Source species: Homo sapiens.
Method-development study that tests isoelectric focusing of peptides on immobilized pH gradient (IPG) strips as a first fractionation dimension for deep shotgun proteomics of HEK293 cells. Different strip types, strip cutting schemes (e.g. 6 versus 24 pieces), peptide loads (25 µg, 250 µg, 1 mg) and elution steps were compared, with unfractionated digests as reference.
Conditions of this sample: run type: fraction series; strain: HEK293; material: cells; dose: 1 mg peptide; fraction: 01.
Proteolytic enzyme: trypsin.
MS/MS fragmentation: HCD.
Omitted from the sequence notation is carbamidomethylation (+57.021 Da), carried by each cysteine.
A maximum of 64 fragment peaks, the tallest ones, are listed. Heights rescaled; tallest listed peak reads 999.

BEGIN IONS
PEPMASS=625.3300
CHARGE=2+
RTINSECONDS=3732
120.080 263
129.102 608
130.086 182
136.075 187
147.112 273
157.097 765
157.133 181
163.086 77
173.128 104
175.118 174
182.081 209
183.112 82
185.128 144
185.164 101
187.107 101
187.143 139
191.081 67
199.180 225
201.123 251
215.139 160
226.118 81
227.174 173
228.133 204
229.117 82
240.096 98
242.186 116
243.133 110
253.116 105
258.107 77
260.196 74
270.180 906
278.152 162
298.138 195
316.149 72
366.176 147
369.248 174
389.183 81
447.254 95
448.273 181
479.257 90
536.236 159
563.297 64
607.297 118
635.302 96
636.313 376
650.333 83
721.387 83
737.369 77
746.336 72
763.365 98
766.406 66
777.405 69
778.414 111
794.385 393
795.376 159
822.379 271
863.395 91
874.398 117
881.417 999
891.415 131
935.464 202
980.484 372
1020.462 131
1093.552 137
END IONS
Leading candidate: [+43.0058]-LLVSGSSDSTLK [confident]
Modified residues: carbamylation on the N-terminus | Formula: C52H92N14O21 | Order not fixed by the main ion series: S9-T10
Peak identities: 129.102 (a(1)), 130.086 (y(1)-NH3), 147.112 (y(1)), 157.097 (b(1)), 187.107 (internal-VS), 187.143 (internal-TL-CO), 215.139 (internal-TL), 242.186 (a(2)), 260.196 (y(2)), 270.180 (b(2)), 369.248 (b(3)), 389.183 (y(8)-NH3++), 448.273 (y(4)), 563.297 (y(5)), 650.333 (y(6)), 737.369 (y(7)), 794.385 (y(8)), 881.417 (y(9)), 980.484 (y(10))